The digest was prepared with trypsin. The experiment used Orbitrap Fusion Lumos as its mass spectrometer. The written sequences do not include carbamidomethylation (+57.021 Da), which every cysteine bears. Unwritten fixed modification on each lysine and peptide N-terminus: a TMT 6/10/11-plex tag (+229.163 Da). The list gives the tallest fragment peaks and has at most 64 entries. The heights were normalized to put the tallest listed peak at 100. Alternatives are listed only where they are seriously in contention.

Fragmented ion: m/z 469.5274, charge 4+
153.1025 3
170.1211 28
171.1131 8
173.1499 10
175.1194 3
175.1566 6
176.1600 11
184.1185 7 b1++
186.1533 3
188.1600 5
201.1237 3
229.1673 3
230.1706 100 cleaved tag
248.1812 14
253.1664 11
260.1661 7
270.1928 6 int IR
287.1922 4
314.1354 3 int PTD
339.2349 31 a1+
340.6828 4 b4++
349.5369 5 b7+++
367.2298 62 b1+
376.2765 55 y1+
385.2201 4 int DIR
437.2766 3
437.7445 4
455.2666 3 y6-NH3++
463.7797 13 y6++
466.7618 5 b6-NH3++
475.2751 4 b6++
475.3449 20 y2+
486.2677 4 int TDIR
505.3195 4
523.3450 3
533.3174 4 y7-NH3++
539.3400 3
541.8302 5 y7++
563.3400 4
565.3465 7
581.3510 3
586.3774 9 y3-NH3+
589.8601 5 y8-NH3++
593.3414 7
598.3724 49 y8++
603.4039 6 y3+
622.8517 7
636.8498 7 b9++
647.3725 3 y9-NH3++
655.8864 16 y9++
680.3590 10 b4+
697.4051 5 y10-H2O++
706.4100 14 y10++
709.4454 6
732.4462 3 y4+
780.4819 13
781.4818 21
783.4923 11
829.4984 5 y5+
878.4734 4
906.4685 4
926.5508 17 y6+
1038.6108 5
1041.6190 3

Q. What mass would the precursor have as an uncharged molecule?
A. The neutral mass is 1874.080 Da, from (m/z − 1.00728) × 4.

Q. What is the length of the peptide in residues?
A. Length: 12 residues.

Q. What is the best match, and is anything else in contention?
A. HPTDIRPPEQVK
Confidence: very strong

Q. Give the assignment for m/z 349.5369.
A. Identity of m/z 349.5369: b7+++ - the first 7 residues (HPTDIRP), charge 3+.